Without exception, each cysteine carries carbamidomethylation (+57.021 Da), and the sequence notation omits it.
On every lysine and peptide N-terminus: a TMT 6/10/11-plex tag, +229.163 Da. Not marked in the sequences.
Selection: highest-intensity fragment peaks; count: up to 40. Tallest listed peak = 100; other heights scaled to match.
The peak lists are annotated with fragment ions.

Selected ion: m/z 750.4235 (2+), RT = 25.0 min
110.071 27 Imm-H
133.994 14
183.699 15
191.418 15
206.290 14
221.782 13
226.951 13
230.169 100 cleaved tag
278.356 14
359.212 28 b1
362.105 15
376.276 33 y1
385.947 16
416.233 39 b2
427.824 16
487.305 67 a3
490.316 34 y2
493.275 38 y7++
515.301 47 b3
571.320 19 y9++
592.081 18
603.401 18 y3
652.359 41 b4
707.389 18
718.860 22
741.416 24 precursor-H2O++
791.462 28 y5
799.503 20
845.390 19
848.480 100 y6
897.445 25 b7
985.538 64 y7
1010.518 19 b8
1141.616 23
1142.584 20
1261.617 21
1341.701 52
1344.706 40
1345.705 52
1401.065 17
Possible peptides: {"EGVHGGMINK": "99%"}
Modified residues: only the fixed ones
Chemical formula: C59[13C]8H112N16[15N]2O18S
Error: -0.5 ppm
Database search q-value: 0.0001
Measured neutral mass: 1498.832 Da

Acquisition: The sample under study is from Felis catus. The protease here was trypsin. What were the spectra measured on? Orbitrap Fusion Lumos.